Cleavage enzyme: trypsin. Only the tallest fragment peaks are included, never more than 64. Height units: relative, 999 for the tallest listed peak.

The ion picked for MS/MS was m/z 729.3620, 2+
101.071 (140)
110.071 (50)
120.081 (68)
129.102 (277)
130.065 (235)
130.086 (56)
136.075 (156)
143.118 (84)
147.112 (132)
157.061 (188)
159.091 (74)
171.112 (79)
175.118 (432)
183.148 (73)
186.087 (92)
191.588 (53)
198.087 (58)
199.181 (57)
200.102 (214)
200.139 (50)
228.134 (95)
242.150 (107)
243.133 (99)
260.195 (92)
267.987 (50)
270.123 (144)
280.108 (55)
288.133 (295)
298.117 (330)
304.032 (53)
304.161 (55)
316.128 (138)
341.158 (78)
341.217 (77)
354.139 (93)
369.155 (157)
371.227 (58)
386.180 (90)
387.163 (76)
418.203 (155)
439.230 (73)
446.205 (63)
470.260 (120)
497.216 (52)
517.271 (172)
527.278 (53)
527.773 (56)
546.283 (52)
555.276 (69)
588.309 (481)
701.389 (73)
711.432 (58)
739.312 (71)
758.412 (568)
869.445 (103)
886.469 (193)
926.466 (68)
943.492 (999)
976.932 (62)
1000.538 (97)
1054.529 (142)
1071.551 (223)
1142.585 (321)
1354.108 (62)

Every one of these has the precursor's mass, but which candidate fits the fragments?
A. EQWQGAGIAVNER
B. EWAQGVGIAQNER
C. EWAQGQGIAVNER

Option: C; peptide: EWAQGQGIAVNER. b and y ions that find a matching peak: 8 for A, 9 for B and 13 for C.

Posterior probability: 0.99
What each peak is:
m/z 943.492: y9
m/z 758.412: y7
m/z 588.309: y5
m/z 175.118: y1
m/z 298.117: b2-H2O
m/z 1142.585: y11
m/z 288.133: a2
m/z 1071.551: y10
m/z 200.102: int. AQ
m/z 886.469: y8
m/z 517.271: y4
m/z 369.155: b3-H2O
m/z 418.203: y3
m/z 1054.529: y10-NH3
m/z 101.071: Q immonium
m/z 316.128: b2
m/z 242.150: int. GIA
m/z 869.445: y8-NH3
m/z 186.087: int. QG
m/z 386.180: int. WAQ
m/z 143.118: int. GI-CO
m/z 171.112: int. GI
m/z 341.217: int. GIAV
m/z 387.163: b3
m/z 159.091: W immonium
m/z 701.389: y6
m/z 739.312: b7-H2O
m/z 926.466: y9-NH3
m/z 304.161: y2
m/z 527.278: y10-H2O²⁺
m/z 497.216: b4-H2O